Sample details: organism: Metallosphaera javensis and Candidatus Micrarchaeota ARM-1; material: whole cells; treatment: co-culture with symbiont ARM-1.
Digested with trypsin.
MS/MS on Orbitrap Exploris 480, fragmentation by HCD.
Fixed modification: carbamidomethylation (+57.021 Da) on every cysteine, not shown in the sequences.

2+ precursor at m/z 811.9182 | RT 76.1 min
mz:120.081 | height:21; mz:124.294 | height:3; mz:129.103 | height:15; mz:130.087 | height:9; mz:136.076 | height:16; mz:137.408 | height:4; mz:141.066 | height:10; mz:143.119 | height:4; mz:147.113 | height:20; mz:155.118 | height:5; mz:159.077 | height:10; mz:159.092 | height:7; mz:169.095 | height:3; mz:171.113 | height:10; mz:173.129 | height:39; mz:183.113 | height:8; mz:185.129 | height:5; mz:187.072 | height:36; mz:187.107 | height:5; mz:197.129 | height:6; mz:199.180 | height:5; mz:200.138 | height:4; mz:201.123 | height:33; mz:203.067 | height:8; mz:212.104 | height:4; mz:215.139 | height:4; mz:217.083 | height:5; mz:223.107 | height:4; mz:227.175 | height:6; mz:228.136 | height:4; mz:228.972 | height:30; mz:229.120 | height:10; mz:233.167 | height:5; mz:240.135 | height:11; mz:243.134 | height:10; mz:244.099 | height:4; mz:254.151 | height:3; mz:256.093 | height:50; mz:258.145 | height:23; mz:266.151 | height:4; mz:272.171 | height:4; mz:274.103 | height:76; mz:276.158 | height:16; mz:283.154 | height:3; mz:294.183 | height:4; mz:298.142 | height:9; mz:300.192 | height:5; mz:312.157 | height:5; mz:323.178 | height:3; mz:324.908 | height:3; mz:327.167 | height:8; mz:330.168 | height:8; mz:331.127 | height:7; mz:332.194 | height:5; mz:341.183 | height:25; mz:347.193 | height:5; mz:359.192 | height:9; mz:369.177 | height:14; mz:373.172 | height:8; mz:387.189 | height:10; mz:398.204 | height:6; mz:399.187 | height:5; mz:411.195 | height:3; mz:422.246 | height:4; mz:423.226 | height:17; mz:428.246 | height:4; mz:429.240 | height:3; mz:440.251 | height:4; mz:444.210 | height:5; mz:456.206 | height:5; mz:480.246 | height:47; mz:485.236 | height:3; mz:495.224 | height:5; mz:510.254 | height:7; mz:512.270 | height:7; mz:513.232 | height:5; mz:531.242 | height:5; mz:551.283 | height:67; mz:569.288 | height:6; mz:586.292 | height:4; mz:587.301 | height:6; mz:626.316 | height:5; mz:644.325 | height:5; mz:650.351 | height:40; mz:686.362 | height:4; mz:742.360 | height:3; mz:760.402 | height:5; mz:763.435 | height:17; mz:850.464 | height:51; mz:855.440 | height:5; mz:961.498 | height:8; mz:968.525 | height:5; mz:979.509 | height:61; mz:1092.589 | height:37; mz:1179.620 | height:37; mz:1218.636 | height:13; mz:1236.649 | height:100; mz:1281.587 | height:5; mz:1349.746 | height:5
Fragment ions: y1 +K 147.113; y2 +E 276.158; y3 +F 423.226; y4 +G 480.246; y5 +A 551.283; y6 +V 650.351; y7 +L 763.435; y8 +S 850.464; y9 +E 979.509; y10 +L 1092.589; y11 +S 1179.620; y12 +G 1236.649; b2 +AD 187.072; b3 +S 274.103; b4 +L 387.189; b5 +G 444.210; b6 +S 531.242; b7 +L 644.325; y1-H2O 129.103; y1-NH3 130.087; y2-H2O 258.145; y9-H2O 961.498; y12-H2O 1218.636; b3-H2O 256.093; b4-H2O 369.177; b6-H2O 513.232; b7-H2O 626.316; a2 159.077; a4 359.192; internal-LG-CO 143.119; internal-LG 171.113; internal-SL-CO 173.129; internal-SL-H2O 183.113; internal-SL 201.123; internal-DS 203.067; internal-LE-CO 215.139; internal-ES 217.083; internal-VAG 228.136; internal-LE 243.134; internal-SLV 300.192; internal-SLE-H2O 312.157; internal-SLE 330.168; internal-DSLG 373.172; F immonium 120.081
Proposed sequence: ADSLGSLESLVAGFEK 99%
Modified residues: none | Chemical formula: C71H115N17O26 | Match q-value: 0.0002 | Order not fixed by the main ion series: A1-D2